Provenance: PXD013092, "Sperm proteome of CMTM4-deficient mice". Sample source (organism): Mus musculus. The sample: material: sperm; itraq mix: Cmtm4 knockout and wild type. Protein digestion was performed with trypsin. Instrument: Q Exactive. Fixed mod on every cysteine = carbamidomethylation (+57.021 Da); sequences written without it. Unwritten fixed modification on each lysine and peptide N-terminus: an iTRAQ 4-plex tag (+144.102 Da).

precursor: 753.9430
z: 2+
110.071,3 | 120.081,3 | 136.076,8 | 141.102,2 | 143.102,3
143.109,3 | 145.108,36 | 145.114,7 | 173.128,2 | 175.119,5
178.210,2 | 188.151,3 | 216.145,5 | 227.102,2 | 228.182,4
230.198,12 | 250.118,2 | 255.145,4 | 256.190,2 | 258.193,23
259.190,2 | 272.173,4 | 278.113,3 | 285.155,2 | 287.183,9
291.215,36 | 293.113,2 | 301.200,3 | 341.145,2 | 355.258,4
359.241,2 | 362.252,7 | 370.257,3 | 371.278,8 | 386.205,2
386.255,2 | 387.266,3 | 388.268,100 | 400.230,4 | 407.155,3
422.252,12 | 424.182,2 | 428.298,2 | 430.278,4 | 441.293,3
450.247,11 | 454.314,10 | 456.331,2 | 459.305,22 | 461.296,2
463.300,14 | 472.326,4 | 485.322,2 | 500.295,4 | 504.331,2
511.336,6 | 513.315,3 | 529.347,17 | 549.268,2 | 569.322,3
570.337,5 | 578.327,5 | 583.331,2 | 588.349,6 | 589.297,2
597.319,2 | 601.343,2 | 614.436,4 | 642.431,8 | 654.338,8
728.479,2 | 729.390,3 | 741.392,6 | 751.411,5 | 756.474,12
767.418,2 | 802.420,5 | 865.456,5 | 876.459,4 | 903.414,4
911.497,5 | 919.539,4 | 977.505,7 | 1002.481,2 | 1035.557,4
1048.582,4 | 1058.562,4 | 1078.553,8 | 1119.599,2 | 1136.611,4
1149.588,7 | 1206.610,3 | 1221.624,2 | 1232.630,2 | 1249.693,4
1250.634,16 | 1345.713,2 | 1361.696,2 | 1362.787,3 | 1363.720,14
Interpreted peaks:
291.215	y1
388.268	y2
459.305	y3
588.349	y4
751.411	y5
865.456	y6
1035.557	y8
1136.611	y9
1249.693	y10
258.193	b1
371.278	b2
472.326	b3
529.347	b4
642.431	b5
756.474	b6
919.539	b7
1048.582	b8
370.257	y2-H2O
441.293	y3-H2O
570.337	y4-H2O
454.314	b3-H2O
511.336	b4-H2O
230.198	a1
614.436	a5
728.479	a6
250.118	NY-CO internal
278.113	NY internal
285.155	GLN internal
293.113	YE internal
386.205	TGLN internal
407.155	NYE internal
136.076	Imm-Y
145.108	whole tag
Proposed peptide: ILTGLNYEAPK, probability 99%
Modified residues: only the fixed ones | Elemental formula: C64[13C]6H115N15[15N]2O19 | Monoisotopic mass: 1505.8697 Da | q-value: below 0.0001 | Protein match: Sterol-4-alpha-carboxylate 3-dehydrogenase, decarboxylating (Nsdhl, Q9R1J0) | Protein positions: 271-281 | Precursor neutral mass: 1505.871 Da | Order taken from the database: none